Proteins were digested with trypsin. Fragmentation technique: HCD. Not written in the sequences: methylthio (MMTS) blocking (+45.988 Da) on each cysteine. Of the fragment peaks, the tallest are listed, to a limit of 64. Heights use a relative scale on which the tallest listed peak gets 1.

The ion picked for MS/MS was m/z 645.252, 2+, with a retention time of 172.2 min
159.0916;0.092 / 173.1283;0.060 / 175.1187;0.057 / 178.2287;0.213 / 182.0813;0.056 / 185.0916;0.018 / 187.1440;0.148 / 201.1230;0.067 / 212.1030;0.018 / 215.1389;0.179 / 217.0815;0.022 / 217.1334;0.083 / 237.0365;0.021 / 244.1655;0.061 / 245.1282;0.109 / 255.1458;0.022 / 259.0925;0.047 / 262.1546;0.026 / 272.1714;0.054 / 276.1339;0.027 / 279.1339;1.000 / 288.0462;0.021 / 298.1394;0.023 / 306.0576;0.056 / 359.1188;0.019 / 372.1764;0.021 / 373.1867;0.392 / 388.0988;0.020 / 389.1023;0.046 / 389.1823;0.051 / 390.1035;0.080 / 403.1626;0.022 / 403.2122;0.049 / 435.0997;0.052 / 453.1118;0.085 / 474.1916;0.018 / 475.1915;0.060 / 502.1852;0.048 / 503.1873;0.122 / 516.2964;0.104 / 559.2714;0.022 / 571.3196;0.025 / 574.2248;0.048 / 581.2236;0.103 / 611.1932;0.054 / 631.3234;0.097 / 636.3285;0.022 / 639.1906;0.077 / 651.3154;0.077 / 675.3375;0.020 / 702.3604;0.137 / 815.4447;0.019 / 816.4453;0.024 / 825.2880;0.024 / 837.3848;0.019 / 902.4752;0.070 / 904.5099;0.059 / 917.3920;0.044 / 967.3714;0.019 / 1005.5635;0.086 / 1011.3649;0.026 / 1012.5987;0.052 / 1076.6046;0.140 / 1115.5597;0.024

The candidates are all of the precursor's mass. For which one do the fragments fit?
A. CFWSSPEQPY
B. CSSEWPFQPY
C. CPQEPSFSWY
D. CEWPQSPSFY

Selected: B, CSSEWPFQPY.

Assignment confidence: 99%
Assigned peaks: [(159.0916, "imm W"), (182.0813, "y1"), (237.0365, "b2"), (279.1339, "y2"), (306.0576, "b3-H2O"), (373.1867, "internal PFQ"), (389.1823, "y3-H2O"), (403.1626, "internal SEW"), (435.0997, "b4-H2O"), (453.1118, "b4"), (611.1932, "a5"), (639.1906, "b5"), (651.3154, "y5"), (1011.3649, "b8")]